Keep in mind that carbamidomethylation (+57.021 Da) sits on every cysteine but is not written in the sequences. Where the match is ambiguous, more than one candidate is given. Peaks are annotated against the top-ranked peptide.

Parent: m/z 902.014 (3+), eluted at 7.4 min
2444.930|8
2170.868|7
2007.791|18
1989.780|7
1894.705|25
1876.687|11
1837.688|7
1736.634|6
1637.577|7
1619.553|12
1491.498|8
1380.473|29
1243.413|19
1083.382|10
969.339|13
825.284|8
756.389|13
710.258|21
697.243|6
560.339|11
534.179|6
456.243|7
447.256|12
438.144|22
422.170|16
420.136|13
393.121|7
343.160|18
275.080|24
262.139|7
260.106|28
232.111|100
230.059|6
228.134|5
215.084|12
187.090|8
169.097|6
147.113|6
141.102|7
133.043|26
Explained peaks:
ion	m/z
y1	147.113
y2	262.139
y3	422.170
y5	710.258
y6	825.284
y8	969.339
y9	1083.382
y10	1243.413
y11	1380.473
y13	1637.577
y14	1736.634
y15	1837.688
y16	1894.705
y17	2007.791
y18	2170.868
y20	2444.930
b2	260.106
b3	420.136
b4	534.179
b5	697.243
y12-H2O	1491.498
y13-H2O	1619.553
y16-H2O	1876.687
y17-H2O	1989.780
a1	133.043
a2	232.111
int. VQ	228.134
int. CN	275.080
int. CNY	438.144
Suggested sequence: CVCNYLGTVQEHCNGSDCQCDK (prob. 0.99)
Monoisotopic mass: 2703.0240 Da; Intensity explained: 82%; Bond coverage: 17 of 21; Observed mass: 2703.020 Da

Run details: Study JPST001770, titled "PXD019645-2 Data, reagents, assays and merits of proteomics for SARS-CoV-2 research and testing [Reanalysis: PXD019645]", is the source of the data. Peptides were produced with trypsin as the protease. Instrument used: Orbitrap Fusion Lumos.